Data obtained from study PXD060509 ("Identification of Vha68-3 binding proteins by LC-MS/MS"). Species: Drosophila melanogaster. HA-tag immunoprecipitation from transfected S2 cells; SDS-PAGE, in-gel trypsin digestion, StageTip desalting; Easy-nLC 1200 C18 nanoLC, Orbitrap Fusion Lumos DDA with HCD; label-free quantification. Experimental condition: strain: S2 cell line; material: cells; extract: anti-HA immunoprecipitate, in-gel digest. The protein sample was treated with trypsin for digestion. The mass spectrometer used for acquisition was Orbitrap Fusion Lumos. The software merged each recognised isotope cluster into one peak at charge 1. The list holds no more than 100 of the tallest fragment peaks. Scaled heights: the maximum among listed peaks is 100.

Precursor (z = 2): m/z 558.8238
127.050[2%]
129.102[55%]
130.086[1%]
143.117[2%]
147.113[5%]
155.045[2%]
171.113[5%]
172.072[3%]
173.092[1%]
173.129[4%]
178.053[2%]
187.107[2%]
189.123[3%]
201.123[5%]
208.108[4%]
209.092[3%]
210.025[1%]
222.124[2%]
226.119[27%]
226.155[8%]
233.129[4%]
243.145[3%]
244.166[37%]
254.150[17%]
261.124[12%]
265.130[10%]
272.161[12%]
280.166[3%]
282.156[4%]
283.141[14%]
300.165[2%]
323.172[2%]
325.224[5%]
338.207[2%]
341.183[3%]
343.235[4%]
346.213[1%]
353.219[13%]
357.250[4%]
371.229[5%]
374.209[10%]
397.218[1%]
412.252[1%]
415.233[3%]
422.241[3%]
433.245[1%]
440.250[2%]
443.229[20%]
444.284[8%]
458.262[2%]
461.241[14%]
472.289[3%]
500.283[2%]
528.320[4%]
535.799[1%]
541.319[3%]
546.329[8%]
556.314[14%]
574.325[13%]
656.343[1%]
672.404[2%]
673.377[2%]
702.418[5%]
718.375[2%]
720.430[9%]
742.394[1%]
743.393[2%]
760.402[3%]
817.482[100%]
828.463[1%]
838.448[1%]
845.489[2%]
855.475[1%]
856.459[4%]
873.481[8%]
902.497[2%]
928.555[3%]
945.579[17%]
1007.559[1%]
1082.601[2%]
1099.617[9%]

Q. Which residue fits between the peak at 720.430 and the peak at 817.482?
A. Spacing 97.052 -> proline (P), residue mass 97.053.

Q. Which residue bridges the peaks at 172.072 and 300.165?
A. Spacing 128.093 -> lysine (K), residue mass 128.095.

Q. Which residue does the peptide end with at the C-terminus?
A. The residue is lysine (K).

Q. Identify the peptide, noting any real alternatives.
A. GNKPYISLPK
Estimated probability: 99%
Other candidates: n/a

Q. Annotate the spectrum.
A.
- y1, 147.113
- y2, 244.166
- y3, 357.250
- y4, 444.284
- y6, 720.430
- y7, 817.482
- y8, 945.579
- b2, 172.072
- b3, 300.165
- b4, 397.218
- b7, 760.402
- b8, 873.481
- y1-H2O, 129.102
- y1-NH3, 130.086
- y2-H2O, 226.155
- y6-H2O, 702.418
- y8-NH3, 928.555
- b2-NH3, 155.045
- b3-H2O, 282.156
- b3-NH3, 283.141
- b6-NH3, 656.343
- b7-H2O, 742.394
- b8-H2O, 855.475
- b8-NH3, 856.459
- a8, 845.489
- internal-IS-CO, 173.129
- internal-IS, 201.123
- internal-PY-CO, 233.129
- internal-NK, 243.145
- internal-PY, 261.124
- internal-PYI, 374.209
- internal-PYIS, 461.241
- internal-PYISL, 574.325

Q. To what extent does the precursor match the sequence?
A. The calculated value is m/z 558.8242, and the resulting error is -0.8 ppm.

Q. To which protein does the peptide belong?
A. Small ribosomal subunit protein eS4 (RpS4, P41042), residues 231 to 240.

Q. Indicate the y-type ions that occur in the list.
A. y1, y2, y3, y4, y6, y7 and y8.

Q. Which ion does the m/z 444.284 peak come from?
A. For m/z 444.284, the assignment is y4: the last 4 residues (SLPK), charge 1+.